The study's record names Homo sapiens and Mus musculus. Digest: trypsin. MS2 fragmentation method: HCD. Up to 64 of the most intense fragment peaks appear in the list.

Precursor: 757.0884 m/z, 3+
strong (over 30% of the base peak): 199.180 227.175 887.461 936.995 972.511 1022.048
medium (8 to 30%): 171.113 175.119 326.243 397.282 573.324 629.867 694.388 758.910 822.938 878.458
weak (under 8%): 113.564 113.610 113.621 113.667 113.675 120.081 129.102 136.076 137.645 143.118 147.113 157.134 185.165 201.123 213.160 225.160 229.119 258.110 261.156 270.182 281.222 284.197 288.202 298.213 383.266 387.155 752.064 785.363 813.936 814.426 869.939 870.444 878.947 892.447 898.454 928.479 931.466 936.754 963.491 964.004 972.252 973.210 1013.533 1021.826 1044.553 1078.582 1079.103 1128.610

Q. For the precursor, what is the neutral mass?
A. 2268.243 Da; that is (m/z − 1.00728) times 3.

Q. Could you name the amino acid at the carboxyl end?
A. Arginine [R].

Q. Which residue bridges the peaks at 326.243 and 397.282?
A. Peak-to-peak difference 71.039; matches alanine (A), residue mass 71.037.

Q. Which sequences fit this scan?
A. LIVAVEQEEIPRLQALYER (0.99)

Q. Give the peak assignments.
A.
Y immonium: 136.08
internal-VA-CO: 143.12
internal-VA: 171.11
y1: 175.12
internal-IV-CO: 185.17
a2: 199.18
internal-VE-CO: 201.12
internal-IV: 213.16
b2: 227.18
internal-VE: 229.12
internal-EQ: 258.11
internal-VAV: 270.18
internal-IVA: 284.20
b3: 326.24
internal-IVAV: 383.27
b4: 397.28
y9^2: 573.32
y10^2: 629.87
y11^2: 694.39
y12^2: 758.91
y13-H2O^2: 813.94
y13-NH3^2: 814.43
y13^2: 822.94
y14-H2O^2: 878.46
y14-NH3^2: 878.95
y14^2: 887.46
y15-NH3^2: 928.48
y15^2: 937.00
y16-NH3^2: 964.00
y16^2: 972.51
y17-NH3^2: 1013.53
y17^2: 1022.05
y18^2: 1078.58
y9-NH3: 1128.61

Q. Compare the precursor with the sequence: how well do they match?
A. m/z (calc) = 757.0899; error = -1.9 ppm.